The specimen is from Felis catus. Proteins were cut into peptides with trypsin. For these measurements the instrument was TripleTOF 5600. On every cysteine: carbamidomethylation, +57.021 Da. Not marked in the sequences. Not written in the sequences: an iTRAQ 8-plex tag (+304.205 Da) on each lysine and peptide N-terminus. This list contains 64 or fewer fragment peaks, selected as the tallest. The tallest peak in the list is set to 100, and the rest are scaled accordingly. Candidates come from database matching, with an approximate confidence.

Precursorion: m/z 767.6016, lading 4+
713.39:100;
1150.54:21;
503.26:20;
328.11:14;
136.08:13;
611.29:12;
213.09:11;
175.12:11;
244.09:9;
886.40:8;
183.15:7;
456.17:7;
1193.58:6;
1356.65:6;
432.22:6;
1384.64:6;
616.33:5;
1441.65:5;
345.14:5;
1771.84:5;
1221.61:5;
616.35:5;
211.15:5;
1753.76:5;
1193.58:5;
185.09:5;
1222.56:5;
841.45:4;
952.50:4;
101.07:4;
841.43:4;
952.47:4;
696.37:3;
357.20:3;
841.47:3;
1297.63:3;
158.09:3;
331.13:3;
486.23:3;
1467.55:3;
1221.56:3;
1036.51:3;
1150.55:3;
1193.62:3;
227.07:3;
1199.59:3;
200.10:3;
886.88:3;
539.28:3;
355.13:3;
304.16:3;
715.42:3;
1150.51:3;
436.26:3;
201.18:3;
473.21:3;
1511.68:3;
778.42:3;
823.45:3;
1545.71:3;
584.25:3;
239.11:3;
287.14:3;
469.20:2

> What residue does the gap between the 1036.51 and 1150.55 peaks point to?
Gap of 114.04 observed, consistent with residue mass 114.04 for asparagine (N).

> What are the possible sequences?
MARDEENAYGSQDPDDQQPLAQER - high, 99%

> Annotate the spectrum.
imm Y 136.08; y1-NH3 158.09; y1 175.12; internal PL-CO 183.15; internal DP-CO 185.09; internal AQ 200.10; internal PL 211.15; internal DP 213.09; internal EN 244.09; y2-NH3 287.14; y2 304.16; internal DPD 328.11; y6++ 357.20; y3 432.22; b1 436.26; internal QDPD 456.17; internal DQQP 469.20; y4-NH3 486.23; y4 503.26; internal PLAQE 539.28; b8++ 611.29; y5 616.35; y6-NH3 696.37; y6 713.39; b4 778.42; y7-H2O 823.45; y7 841.45; b13++ 886.40; y8-NH3 952.50; b6 1036.51; b7 1150.55; a9 1356.65; b9 1384.64; b10 1441.65; b11-NH3 1511.68; b13-H2O 1753.76

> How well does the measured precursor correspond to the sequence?
Error in ppm: -3.9 (calculated m/z 767.6046).

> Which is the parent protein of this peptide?
AIG1-type G domain-containing protein (LOC101094088, A0ABI8AA77), residues 65 to 88.